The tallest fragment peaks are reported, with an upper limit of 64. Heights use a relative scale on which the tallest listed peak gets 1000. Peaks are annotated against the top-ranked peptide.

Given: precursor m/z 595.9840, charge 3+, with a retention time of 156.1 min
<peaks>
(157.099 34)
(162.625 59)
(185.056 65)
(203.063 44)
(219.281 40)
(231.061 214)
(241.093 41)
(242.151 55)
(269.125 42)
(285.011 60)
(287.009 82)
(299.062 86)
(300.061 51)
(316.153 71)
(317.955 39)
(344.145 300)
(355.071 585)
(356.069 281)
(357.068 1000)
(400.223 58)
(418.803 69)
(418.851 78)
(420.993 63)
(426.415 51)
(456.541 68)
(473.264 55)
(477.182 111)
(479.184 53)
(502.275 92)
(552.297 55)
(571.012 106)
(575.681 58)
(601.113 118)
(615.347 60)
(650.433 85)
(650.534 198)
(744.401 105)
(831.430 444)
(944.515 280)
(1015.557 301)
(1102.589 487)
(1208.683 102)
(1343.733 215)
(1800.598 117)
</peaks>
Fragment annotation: 203.063: a2, 231.061: b2, 242.151: int(GAL), 316.153: a3, 344.145: b3, 502.275: y4, 744.401: y6, 831.430: y7, 944.515: y8, 1015.557: y9, 1102.589: y10, 1343.733: y13
Putative peptide: DDLVGALSALSELHAFK - 99%
Chemical formula: C80H128N20O26
Error: -0.4 ppm
Intensity explained: 40%
Bond coverage: 9 of 16
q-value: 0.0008
Order taken from the database: G5-L7, E12-L13, H14-K17

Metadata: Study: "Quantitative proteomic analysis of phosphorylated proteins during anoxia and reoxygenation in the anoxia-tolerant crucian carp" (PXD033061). Material from Carassius carassius was analysed. Conditions of this sample: material: brain; extract: phosphopeptides (TiO2 enrichment). Proteins were cut into peptides with trypsin. Recorded on Q Exactive.